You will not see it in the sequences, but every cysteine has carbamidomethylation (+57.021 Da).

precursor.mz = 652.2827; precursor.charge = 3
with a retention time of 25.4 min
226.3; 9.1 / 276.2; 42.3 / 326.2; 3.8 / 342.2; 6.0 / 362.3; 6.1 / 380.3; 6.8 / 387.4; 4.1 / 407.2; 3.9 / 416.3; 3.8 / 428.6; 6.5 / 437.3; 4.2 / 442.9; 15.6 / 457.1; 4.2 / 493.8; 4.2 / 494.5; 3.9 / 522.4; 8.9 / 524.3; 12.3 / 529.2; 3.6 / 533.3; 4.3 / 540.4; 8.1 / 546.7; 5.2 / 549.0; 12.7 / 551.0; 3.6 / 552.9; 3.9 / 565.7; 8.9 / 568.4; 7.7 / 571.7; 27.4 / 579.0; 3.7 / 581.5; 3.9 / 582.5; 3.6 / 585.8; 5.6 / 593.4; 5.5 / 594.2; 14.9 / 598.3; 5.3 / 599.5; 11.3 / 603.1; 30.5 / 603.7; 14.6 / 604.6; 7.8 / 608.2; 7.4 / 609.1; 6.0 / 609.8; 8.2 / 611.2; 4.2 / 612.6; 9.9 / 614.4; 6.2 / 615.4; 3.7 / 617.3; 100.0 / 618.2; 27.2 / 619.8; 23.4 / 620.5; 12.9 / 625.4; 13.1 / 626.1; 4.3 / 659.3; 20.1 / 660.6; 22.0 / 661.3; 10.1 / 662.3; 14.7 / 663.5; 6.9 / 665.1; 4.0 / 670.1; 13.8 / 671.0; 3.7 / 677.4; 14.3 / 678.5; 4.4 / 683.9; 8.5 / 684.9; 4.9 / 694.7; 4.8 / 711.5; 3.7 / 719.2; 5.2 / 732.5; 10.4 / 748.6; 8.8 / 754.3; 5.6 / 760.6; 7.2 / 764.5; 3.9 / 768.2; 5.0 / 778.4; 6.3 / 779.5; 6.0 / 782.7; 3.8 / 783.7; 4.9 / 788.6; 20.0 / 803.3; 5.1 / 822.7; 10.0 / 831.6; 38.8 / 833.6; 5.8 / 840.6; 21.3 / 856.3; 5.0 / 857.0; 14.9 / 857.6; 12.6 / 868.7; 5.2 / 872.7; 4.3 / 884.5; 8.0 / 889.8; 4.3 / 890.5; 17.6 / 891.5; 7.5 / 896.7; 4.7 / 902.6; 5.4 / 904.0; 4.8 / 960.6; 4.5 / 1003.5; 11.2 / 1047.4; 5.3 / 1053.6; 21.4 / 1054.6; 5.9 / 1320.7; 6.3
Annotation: y2 +TR = 276.2, y5 +PED = 617.3, y6 +D = 732.5, y8 +GT = 890.5, y9 +Y = 1053.6, y13^2+ = 788.6, y14^2+ +H = 857.0, y14^3+ = 571.7, b3 +EIH = 380.3, b4 +C = 540.4, b5 +H = 677.4, b7 +PQ = 902.6, b8^2+ +Y = 533.3, b10^2+ +GT = 612.6, b11^2+ +D = 670.1, b14^2+ +PED = 840.6, b3-H2O = 362.3, b5-H2O = 659.3, b7-H2O = 884.5, b8-H2O^2+ = 524.3, b14-H2O^2+ = 831.6, b4-H2O or b13^3+ = 522.4, y5 isotope = 618.2, b5 isotope = 678.5, y8 isotope = 891.5, y9 isotope = 1054.6
Leading candidate: EIHCHPQYGTDPEDTR - 99%
PTMs: only the fixed ones; Formula: C81H119N25O30S; Error: -0.6 ppm; Explained intensity: 47%; Bonds covered: 9 of 15

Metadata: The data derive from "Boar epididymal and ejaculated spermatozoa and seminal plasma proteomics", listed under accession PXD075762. The specimen is from Sus scrofa domesticus. Recorded for this sample: strain: Pietrain; material: ejaculated spermatozoa; health: mature fertile; fraction: gel band 3; extract: SDS extraction, SDS-PAGE in-gel tryptic digest. The protease used was trypsin. Fragmentation by CID; spectra measured on LTQ Orbitrap Velos. Low-resolution MS/MS; allow 0.5 m/z on fragment masses.